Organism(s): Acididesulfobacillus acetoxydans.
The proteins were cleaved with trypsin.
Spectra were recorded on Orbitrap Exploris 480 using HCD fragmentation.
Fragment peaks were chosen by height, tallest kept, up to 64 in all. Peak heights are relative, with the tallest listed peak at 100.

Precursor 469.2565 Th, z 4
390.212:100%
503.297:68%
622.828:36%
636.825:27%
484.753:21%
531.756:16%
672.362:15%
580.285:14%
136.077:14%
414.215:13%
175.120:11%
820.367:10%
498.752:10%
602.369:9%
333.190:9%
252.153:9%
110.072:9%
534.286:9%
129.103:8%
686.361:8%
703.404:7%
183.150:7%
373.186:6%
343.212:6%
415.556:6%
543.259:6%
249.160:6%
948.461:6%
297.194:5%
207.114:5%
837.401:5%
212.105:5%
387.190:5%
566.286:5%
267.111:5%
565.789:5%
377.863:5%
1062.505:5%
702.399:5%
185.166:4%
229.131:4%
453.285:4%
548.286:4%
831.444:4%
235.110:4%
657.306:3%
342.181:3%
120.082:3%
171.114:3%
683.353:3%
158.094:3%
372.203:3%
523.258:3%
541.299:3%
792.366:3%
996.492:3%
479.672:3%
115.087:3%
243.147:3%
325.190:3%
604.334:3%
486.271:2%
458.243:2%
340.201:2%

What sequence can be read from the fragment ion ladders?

The precursor has m/z 469.2565 and charge 4+, which gives a neutral mass of 1872.997 Da.

With water plus a proton (19.018) as the starting point, the y ladder from the C-terminus reads:
y1 175.120: +156.102 = R
y3 333.190: +158.070 = a mass that would fit A + S, or G + T
y4 390.212: +57.022 = G
y5 503.297: +113.085 = L/I
y6 602.369: +99.072 = V
The last y ion falls 1271.64 short of MH+, which corresponds to a gap, left open

b series from the N-terminal end, starting value H+ (1.007):
b? 414.215: +413.208 = a gap, left open
b? 543.259: +129.044 = E
b? 657.306: +114.047 = maybe N, or G + G
b? 820.367: +163.061 = Y
b? 948.461: +128.094 = K
b? 1062.505: +114.044 = maybe N, or G + G

Joining the ladders at b 1062.505 and y 602.369: 210.14 = a mass that would fit L/I + P

Combined: (413.208 Da)E(114.047 Da)YK(114.044 Da)(210.14 Da)VLG(158.070 Da)R. These steps give only the mass of each gap. Each L may be isoleucine.

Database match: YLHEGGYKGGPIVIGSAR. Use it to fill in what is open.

413.208 Da is YLH, whose residues add up to 413.206.
114.047 Da is GG, whose residues add up to 114.043.
114.044 Da is GG, whose residues add up to 114.043.
210.14 Da is PI, whose residues add up to 210.137.
158.070 Da is SA, whose residues add up to 158.069.
Whole peptide: calculated 1872.985 Da, measured 1872.997.

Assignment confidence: 0.99
Fragment ions: y1 +R (175.120), y3 +SA (333.190), y4 +G (390.212), y5 +I (503.297), y5 2+ (252.153), y6 +V (602.369), b3 +YLH (414.215), b4 +E (543.259), b6 +GG (657.306), b7 +Y (820.367), b8 +K (948.461), b10 +GG (1062.505), b10 2+ (531.756), b11 2+ +P (580.285), b11 3+ (387.190), b12 2+ +I (636.825), b13 2+ +V (686.361), y1-NH3 (158.094), y2-NH3 (229.131), y4-H2O (372.203), y4-NH3 (373.186), y5-NH3 (486.271), y5-H2O 2+ (243.147), a2 (249.160), internal IG (171.114), internal GGP (212.105), internal HE (267.111), internal GGPI (325.190), internal KGGP (340.201), H immonium (110.072), Y immonium (136.077)